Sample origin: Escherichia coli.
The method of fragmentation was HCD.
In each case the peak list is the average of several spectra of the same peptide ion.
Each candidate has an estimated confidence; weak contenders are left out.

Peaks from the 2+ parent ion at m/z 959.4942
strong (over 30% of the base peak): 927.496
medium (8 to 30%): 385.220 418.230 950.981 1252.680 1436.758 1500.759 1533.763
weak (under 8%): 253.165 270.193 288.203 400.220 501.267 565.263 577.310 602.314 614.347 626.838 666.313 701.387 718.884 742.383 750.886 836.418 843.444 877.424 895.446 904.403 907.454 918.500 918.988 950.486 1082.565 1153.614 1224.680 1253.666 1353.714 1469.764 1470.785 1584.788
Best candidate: IRNGQAANK[Carboxymethyl]AAVTM[Oxidation]PSSK [highly likely]
Molecular formula: C78H136N26O28S
Order taken from the database: I1-R2, N3-K9, P15-K18
Identified fragments: 253.165 [b2-17] | 270.193 [b2] | 400.220 [y4-18] | 418.230 [y4] | 501.267 [y5-64] | 565.263 [y5] | 577.310 [b11^2] | 602.314 [y6-64] | 626.838 [b12^2] | 666.313 [y6] | 701.387 [y7-64] | 742.383 [b14-17^2] | 750.886 [b14^2] | 836.418 [y8] | 877.424 [b17-18^2] | 907.454 [y9] | 927.496 [prec-64^2] | 950.486 [prec-18^2] | 950.981 [prec-17^2] | 1082.565 [b10] | 1153.614 [b11] | 1224.680 [a12] | 1252.680 [b12] | 1253.666 [b12 iso1] | 1353.714 [b13] | 1436.758 [b14-64] | 1500.759 [b14] | 1584.788 [y16-64]